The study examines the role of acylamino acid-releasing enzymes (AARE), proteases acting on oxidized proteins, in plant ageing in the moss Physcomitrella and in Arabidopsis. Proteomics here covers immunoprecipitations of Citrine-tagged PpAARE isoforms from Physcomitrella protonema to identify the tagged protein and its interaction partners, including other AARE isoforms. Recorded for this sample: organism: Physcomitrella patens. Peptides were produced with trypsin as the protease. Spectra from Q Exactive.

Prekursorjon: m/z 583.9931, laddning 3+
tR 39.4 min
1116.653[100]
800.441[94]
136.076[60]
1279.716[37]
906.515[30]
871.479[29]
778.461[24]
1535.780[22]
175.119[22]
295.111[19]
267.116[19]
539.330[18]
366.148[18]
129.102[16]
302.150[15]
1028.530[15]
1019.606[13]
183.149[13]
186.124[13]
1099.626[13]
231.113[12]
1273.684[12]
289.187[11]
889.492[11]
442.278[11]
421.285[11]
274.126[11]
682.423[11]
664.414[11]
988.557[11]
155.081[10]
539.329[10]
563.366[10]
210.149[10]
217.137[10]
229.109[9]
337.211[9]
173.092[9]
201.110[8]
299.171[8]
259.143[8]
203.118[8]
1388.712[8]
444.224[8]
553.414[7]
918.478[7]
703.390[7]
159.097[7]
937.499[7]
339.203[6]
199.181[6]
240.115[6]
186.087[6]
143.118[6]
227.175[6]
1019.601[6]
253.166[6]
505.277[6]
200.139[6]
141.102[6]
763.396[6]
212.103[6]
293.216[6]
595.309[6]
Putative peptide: ATQGIYPLQNTFIRK (very high)
PTMs: none
Elemental formula: C80H128N22O22
Theoretical neutral mass: 1748.9574 Da
Precursor mass error: +0.1 ppm
Intensity explained: 38%
Backbone bonds with an ion: 8 of 14
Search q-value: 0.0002
Measured neutral mass: 1748.957 Da
Residues whose order the peaks leave open: A1-T2, Q3-I5, F12-K15
Assigned peaks:
1116.653[100] = y9
800.441[94] = unknown
136.076[60] = imm(Y)
1279.716[37] = y10
906.515[30] = y7
871.479[29] = unknown
778.461[24] = y6
1535.780[22] = unknown
175.119[22] = unknown
295.111[19] = unknown
267.116[19] = unknown
539.330[18] = unknown
366.148[18] = unknown
129.102[16] = y1-H2O
302.150[15] = unknown
1028.530[15] = unknown
1019.606[13] = unknown
183.149[13] = unknown
186.124[13] = unknown
1099.626[13] = y9-NH3
231.113[12] = unknown
1273.684[12] = unknown
289.187[11] = unknown
889.492[11] = y7-NH3
442.278[11] = unknown
421.285[11] = unknown
274.126[11] = unknown
682.423[11] = unknown
664.414[11] = y5
988.557[11] = unknown
155.081[10] = b2-H2O
539.329[10] = unknown
563.366[10] = y4
210.149[10] = unknown
217.137[10] = unknown
229.109[9] = unknown
337.211[9] = unknown
173.092[9] = b2
201.110[8] = unknown
299.171[8] = int(QGI)
259.143[8] = unknown
203.118[8] = unknown
1388.712[8] = unknown
444.224[8] = unknown
553.414[7] = unknown
918.478[7] = unknown
703.390[7] = unknown
159.097[7] = unknown
937.499[7] = unknown
339.203[6] = int(PLQ)
199.181[6] = unknown
240.115[6] = unknown
186.087[6] = unknown
143.118[6] = unknown
227.175[6] = unknown
1019.601[6] = y8
253.166[6] = unknown
505.277[6] = unknown
200.139[6] = y3-NH3^2
141.102[6] = unknown
763.396[6] = unknown
212.103[6] = unknown
293.216[6] = unknown
595.309[6] = unknown
Another precursor seems to contribute: M[Oxidation]FAPTQIWR (2+), giving y1 175.119, b2 295.111, b3 366.148, y5 703.390, y6 800.441, y7 871.479